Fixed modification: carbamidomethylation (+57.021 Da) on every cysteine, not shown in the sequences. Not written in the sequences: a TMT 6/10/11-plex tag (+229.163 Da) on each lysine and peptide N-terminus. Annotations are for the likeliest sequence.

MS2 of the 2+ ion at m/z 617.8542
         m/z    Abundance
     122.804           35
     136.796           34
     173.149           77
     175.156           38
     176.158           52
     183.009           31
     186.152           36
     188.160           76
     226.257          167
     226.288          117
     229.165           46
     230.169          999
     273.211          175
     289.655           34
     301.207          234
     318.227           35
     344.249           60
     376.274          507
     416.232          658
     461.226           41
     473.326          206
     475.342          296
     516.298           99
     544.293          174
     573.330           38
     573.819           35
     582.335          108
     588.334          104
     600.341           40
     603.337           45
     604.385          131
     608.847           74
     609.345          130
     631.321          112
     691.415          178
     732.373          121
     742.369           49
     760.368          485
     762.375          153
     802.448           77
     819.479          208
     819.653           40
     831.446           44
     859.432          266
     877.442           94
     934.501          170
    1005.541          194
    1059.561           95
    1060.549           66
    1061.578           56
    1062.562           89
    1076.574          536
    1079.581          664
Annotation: 230.169 is intact tag, 273.211 is a1, 301.207 is b1, 376.274 is y1, 416.232 is b2, 475.342 is y2, 516.298 is a3, 544.293 is b3, 604.385 is y3, 608.847 is precursor-H2O²⁺, 609.345 is precursor-NH3²⁺, 631.321 is b4, 691.415 is y4, 732.373 is a5, 760.368 is b5, 802.448 is y5-NH3, 819.479 is y5, 859.432 is b6, 934.501 is y6
Matches:
1. ADQSEVK | almost certain
Share of listed intensity explained: 59%
Backbone bonds with an ion: 6 of 6
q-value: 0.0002
Protein match: Biotin--protein ligase (HLCS, P50747)
Taxon: Homo sapiens
Observed mass: 1233.694 Da
Order not shown by the fragments: none

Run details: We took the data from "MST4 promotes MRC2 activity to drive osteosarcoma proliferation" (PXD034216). The sample was prepared from Homo sapiens. The sample: strain: SaOS-2; material: osteosarcoma cells; tmt mix: MST4 overexpression and empty vector control, three replicates each. Proteins were proteolysed with trypsin. Instrument and fragmentation method: Orbitrap Fusion, HCD.